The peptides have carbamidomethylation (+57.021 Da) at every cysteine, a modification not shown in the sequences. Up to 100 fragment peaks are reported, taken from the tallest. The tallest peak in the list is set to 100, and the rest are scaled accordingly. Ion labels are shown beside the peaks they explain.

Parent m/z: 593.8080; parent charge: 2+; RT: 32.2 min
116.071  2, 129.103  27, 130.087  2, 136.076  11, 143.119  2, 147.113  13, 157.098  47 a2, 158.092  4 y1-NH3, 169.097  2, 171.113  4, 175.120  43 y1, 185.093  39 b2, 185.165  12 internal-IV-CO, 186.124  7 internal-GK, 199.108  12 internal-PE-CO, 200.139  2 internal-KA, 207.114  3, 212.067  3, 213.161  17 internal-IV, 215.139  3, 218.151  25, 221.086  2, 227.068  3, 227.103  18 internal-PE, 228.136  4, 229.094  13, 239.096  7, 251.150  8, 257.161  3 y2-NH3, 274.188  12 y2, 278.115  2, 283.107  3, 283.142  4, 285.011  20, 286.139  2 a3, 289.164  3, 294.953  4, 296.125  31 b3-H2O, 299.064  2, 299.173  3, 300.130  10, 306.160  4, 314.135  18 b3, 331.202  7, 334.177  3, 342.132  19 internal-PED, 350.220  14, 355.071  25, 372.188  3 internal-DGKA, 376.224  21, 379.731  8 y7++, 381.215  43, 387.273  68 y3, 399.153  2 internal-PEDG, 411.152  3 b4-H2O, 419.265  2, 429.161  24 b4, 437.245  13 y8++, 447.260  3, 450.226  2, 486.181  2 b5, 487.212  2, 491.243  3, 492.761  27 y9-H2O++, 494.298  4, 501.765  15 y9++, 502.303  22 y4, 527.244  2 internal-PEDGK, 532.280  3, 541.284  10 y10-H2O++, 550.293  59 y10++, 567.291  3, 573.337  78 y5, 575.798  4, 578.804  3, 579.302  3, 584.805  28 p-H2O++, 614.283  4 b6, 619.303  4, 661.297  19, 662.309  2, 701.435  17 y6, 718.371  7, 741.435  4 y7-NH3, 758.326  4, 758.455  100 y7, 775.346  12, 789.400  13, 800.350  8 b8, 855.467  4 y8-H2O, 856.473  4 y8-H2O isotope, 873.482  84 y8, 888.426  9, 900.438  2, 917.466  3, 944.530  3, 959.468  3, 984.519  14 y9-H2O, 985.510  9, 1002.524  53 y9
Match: SPEDGKADIVR
Probability correct: 99%
Next best: none in contention
Formula: C49H83N15O19; Theoretical neutral mass: 1185.5990 Da; Mass error: +2.1 ppm; Share of listed intensity explained: 69%; Backbone bonds with an ion: 10 of 10; Protein match: Dehydrodolichyl diphosphate synthase complex subunit NUS1 (NUS1, Q96E22); Species: Homo sapiens; Precursor neutral mass: 1185.601 Da; Order not shown by the fragments: none

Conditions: Derived from Homo sapiens. Peptides were fragmented with HCD.